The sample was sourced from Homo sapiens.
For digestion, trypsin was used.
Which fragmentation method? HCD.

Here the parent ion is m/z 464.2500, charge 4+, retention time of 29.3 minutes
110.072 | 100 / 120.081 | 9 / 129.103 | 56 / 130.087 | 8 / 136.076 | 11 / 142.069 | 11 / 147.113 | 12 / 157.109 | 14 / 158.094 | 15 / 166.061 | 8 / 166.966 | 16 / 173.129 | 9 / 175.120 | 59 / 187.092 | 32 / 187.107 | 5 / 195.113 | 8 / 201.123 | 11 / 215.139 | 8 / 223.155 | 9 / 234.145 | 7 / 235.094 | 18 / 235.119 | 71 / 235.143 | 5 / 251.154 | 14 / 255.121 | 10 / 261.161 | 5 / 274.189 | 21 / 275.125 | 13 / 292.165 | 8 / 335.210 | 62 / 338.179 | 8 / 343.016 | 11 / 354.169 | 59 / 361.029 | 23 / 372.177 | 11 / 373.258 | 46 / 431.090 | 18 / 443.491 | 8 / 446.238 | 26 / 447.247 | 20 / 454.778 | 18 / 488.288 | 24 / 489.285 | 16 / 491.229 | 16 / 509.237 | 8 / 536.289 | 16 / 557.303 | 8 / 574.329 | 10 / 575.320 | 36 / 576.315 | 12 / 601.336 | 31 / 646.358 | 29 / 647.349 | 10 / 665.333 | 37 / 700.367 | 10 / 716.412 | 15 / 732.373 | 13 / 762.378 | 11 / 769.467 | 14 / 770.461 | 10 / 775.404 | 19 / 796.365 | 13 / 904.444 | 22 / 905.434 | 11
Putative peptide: HPHHLSLKEEASDVVR
Probability: 99%
Modified residues: none; Molecular formula: C80H128N26O25; Protein's organism: Homo sapiens; Measured neutral mass: 1852.971 Da
What each peak is: 110.072: Imm-H; 157.109: y1-H2O; 158.094: y1-NH3; 173.129: int(LS-CO); 175.120: y1; 201.123: int(LS); 223.155: int(HL-CO); 235.119: b2; 251.154: int(HL); 255.121: b4(2+); 274.189: y2; 275.125: int(HH); 354.169: b3-H2O; 372.177: b3; 373.258: y3; 488.288: y4; 491.229: b4-H2O; 509.237: b4; 557.303: y5-H2O; 575.320: y5; 646.358: y6; 732.373: b13-H2O(2+); 775.404: y7; 904.444: y8